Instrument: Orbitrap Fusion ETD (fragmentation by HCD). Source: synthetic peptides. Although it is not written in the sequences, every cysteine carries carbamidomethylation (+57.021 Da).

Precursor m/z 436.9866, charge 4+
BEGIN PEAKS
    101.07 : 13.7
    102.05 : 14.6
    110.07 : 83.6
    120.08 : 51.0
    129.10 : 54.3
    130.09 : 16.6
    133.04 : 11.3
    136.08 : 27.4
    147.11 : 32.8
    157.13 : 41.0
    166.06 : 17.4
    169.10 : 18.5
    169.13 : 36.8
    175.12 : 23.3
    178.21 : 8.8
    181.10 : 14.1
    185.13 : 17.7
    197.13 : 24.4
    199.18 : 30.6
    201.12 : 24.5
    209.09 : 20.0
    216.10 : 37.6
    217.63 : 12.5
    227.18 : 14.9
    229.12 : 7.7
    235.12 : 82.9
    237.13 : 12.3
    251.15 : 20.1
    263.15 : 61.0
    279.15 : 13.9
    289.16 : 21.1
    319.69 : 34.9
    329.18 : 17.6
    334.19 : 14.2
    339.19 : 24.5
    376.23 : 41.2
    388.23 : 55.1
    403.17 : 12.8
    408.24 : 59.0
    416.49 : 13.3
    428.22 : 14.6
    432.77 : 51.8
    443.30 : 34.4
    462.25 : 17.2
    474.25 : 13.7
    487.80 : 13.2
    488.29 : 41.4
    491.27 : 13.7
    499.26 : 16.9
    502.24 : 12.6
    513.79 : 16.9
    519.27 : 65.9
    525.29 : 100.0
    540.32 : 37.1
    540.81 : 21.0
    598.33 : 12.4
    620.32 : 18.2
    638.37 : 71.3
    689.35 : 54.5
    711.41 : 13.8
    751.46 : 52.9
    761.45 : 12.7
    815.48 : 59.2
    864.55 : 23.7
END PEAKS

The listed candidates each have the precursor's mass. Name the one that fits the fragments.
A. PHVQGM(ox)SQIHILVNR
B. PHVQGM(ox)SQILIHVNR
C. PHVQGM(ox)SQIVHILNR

Option B.

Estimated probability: 99%
Ions assigned: 101.07 (imm. Q) | 110.07 (imm. H) | 175.12 (y1+) | 199.18 (internal IL-CO) | 216.10 (internal SQ) | 227.18 (internal IL) | 235.12 (b2+) | 237.13 (internal HV) | 251.15 (internal IH) | 263.15 (y4++) | 289.16 (y2+) | 319.69 (y5++) | 329.18 (internal SQI) | 334.19 (b3+) | 376.23 (y6++) | 388.23 (y3+) | 432.77 (y7++) | 462.25 (b4+) | 488.29 (y8-NH3++) | 491.27 (a5+) | 502.24 (b5-NH3+) | 519.27 (b5+) | 525.29 (y4+) | 540.32 (y9++) | 638.37 (y5+) | 751.46 (y6+)